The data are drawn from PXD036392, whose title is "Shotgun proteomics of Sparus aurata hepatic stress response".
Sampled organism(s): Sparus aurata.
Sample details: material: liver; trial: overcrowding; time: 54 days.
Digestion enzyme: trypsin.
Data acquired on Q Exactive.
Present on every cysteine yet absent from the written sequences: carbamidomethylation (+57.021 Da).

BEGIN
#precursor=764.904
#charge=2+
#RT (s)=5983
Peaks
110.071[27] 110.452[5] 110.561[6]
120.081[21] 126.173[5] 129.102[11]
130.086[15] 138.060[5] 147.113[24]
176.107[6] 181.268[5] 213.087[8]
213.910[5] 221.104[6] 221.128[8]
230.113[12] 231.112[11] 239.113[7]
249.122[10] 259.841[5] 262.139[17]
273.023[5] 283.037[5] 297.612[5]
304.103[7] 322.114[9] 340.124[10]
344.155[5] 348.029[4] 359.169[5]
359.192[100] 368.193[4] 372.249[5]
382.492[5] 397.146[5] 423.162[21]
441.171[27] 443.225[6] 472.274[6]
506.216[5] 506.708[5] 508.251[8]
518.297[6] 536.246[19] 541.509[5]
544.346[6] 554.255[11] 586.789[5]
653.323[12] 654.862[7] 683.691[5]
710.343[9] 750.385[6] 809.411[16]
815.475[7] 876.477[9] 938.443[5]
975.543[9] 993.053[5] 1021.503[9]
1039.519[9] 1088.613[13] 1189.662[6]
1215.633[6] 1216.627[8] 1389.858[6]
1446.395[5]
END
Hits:
#1 DSHTIVGVFTIPDK 0.99
Molecular formula: C69H109N17O22
Calculated monoisotopic mass: 1527.7933 Da
Share of listed intensity explained: 65%
Bonds covered: 10 of 13
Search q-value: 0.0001
Protein match: Aldehyde dehydrogenase 1 family member L1 (ALDH1L1, A0A671UEE5)
Residues: 42-55
Species: Sparus aurata
Measured neutral mass: 1527.793 Da
Order not shown by the fragments: D1-H3, F9-T10
Annotation: 359.192 -> y3; 110.071 -> immonium H; 441.171 -> b4; 147.113 -> y1; 423.162 -> b4-H2O; 120.081 -> immonium F; 536.246 -> b5-H2O; 262.139 -> y2; 809.411 -> b8; 130.086 -> y1-NH3; 653.323 -> b6; 554.255 -> b5; 231.112 -> int. FT-H2O; 129.102 -> y1-H2O; 249.122 -> int. FT; 340.124 -> b3; 322.114 -> b3-H2O; 1039.519 -> b10-H2O; 876.477 -> y8; 975.543 -> y9; 710.343 -> b7; 221.128 -> int. FT-CO; 213.087 -> int. PD; 654.862 -> y12-H2O++; 239.113 -> int. HT; 221.104 -> int. HT-H2O; 472.274 -> y4